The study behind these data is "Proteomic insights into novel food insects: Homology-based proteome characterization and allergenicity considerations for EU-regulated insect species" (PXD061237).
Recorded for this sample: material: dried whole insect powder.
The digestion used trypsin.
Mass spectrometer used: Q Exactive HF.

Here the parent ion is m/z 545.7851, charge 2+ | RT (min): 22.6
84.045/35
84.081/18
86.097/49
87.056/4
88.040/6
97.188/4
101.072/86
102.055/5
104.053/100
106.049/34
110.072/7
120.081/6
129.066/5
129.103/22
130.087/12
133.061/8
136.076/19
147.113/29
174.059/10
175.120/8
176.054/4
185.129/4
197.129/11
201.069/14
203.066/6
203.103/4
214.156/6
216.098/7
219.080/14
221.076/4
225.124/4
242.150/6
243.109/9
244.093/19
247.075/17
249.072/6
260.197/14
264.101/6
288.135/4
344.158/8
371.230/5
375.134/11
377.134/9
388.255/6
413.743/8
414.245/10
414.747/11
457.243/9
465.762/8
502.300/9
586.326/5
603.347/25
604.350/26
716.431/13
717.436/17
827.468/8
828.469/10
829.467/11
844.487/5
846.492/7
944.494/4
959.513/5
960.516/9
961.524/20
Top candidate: MDQLTNQLK
Confidence: 99%
Molecular formula: C45H79N13O16S
Precursor error: +6.2 ppm
Matched intensity: 59%
Bond coverage: 8 of 8
Neutral mass: 1089.556 Da
Labelled peaks: {"84.045": "Imm-Q-NH3", "84.081": "Imm-K-NH3", "86.097": "Imm-L/I", "87.056": "Imm-N", "88.040": "Imm-D", "101.072": "Imm-Q", "104.053": "Imm-M", "129.103": "y1-H2O", "130.087": "y1-NH3", "147.113": "y1", "219.080": "a2", "247.075": "b2", "260.197": "y2", "344.158": "internal-TNQ", "371.230": "y3-NH3", "375.134": "b3", "388.255": "y3", "413.743": "y7-H2O^2", "457.243": "internal-QLTN", "502.300": "y4", "586.326": "y5-NH3", "603.347": "y5", "716.431": "y6", "827.468": "y7-NH3", "844.487": "y7", "959.513": "y8"}